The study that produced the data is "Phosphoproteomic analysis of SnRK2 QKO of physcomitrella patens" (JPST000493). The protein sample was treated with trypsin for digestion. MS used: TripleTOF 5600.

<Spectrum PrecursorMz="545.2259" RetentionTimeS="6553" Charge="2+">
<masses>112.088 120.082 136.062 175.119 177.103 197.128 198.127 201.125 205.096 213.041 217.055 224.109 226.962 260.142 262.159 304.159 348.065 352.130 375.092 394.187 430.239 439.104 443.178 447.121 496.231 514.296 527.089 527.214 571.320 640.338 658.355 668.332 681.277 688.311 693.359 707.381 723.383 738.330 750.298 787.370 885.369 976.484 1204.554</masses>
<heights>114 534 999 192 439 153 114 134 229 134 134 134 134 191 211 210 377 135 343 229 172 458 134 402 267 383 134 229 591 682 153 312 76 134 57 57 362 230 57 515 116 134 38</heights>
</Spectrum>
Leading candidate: GFM[+15.9949]S[+79.9663]GPIER
Certainty: 50%
Close rivals: GFM[+15.9949]S[+79.9663]GPLER (50%)
Neutral mass: 1088.437 Da
Explained peaks, taking the likeliest candidate: y6-H3PO4+ = 640.338 | y5+ = 571.320 | F immonium = 120.082 | y7-H3PO4+ = 787.370 | a2+ = 177.103 | y4+ = 514.296 | precursor-H3PO4++ = 496.231 | y6+ = 738.330 | b2+ = 205.096 | y7-H3PO4++ = 394.187 | y2+ = 304.159 | y1+ = 175.119 | b3+ = 352.130 | y7++ = 443.178 | b7-H3PO4+ = 688.311 | y7+ = 885.369 | R-NH3 immonium = 112.088